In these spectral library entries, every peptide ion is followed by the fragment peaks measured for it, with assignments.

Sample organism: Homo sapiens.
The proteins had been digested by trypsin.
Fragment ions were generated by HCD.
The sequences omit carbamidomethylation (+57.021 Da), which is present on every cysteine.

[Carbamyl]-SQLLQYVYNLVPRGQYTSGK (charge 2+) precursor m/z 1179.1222
m/z 184.3974 (6)
m/z 197.1285 (8) (int(VP))
m/z 214.1182 (8)
m/z 216.3432 (7)
m/z 216.5816 (7)
m/z 241.0935 (33) (b(2)-H2O)
m/z 259.1042 (15) (b(2))
m/z 329.1848 (8)
m/z 347.2292 (8)
m/z 372.1897 (93) (b(3))
m/z 485.2727 (55) (b(4))
m/z 613.3455 (12)
m/z 648.6799 (9)
m/z 776.3942 (34) (b(6))
m/z 865.4014 (12)
m/z 875.4717 (15) (b(7))
m/z 876.4644 (14)
m/z 915.1924 (12)
m/z 993.5038 (100) (y(9))
m/z 994.0346 (11)
m/z 1092.5800 (45) (y(10))
m/z 1111.0798 (11)
m/z 1157.6133 (33)
m/z 1158.6075 (60)
m/z 1170.5931 (15) (precursor-NH3^2)
m/z 1171.1123 (19)
m/z 1172.0803 (13)
m/z 1205.6857 (14) (y(11))
m/z 1206.6525 (13)
m/z 1234.6560 (12)
m/z 1266.6519 (16)
m/z 1292.5968 (12)
m/z 1319.7177 (40) (y(12))
m/z 1482.7919 (58) (y(13))
m/z 1483.7585 (62)
m/z 1552.7603 (13)
m/z 1581.7960 (34)
m/z 1582.8407 (35)
m/z 1727.8743 (15) (y(15)-NH3)
m/z 1744.8992 (45) (y(15))
m/z 1745.9055 (58) (y(15) M+1)
m/z 1872.9491 (30) (y(16))
Match confidence: 99%

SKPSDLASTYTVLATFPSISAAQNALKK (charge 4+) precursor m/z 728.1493
m/z 104.0534 (7)
m/z 120.0811 (49) (F immonium)
m/z 129.1024 (95) (y(1)-H2O)
m/z 136.0758 (88) (Y immonium)
m/z 147.1129 (13) (y(1))
m/z 157.1335 (11) (int(LA-CO))
m/z 173.1287 (20) (int(TV-CO))
m/z 175.1187 (7)
m/z 185.0924 (9) (int(PS))
m/z 185.1284 (14) (int(LA))
m/z 185.1648 (7) (int(VL-CO))
m/z 189.0872 (8) (int(ST))
m/z 190.0533 (35)
m/z 198.1239 (8) (b(2)-H2O)
m/z 201.1239 (18) (int(TV))
m/z 213.1599 (7) (int(VL))
m/z 216.1344 (43) (b(2))
m/z 221.1282 (13)
m/z 237.1234 (7)
m/z 247.1077 (7)
m/z 268.1661 (11) (int(LAT-H2O))
m/z 275.2078 (10) (y(2))
m/z 286.1762 (12) (int(LAT))
m/z 300.1195 (11) (int(PSD))
m/z 302.1513 (7)
m/z 365.1971 (9)
m/z 415.2352 (9)
m/z 484.2390 (11) (int(PSDLA))
m/z 567.2786 (15) (b(11)-H2O^2)
m/z 576.2859 (7) (b(11)^2)
m/z 614.3569 (100) (y(12)^2)
m/z 617.3159 (7)
m/z 628.3274 (7) (b(6))
m/z 638.3139 (7)
m/z 657.3414 (7)
m/z 661.6642 (13)
m/z 670.3851 (13)
m/z 687.8906 (37) (y(13)^2)
m/z 699.3688 (9) (b(7))
m/z 738.4162 (33) (y(14)^2)
m/z 764.9296 (9) (y(15)-H2O^2)
m/z 765.4329 (10) (y(15)-H2O^2 M+1)
m/z 767.3534 (7)
m/z 772.4736 (9) (y(7))
m/z 773.9344 (53) (y(15)^2)
m/z 774.4354 (57) (y(15)^2 M+1)
m/z 821.4668 (9) (y(16)-H2O^2)
m/z 830.4762 (49) (y(16)^2)
m/z 869.4374 (11) (b(9)-H2O)
m/z 876.4586 (9)
m/z 880.0134 (10) (y(17)^2)
m/z 887.4506 (12) (b(9))
m/z 896.3972 (13)
m/z 904.4553 (14)
m/z 918.4243 (7)
m/z 930.5372 (38) (y(9))
m/z 942.4586 (7)
m/z 1050.5121 (7) (b(10))
m/z 1130.6555 (10) (y(11))
m/z 1133.5477 (18) (b(11)-H2O)
m/z 1151.5573 (10) (b(11))
m/z 1152.5631 (10) (b(11) M+1)
m/z 1227.7109 (50) (y(12))
m/z 1250.6213 (11) (b(12))
Match confidence: 99%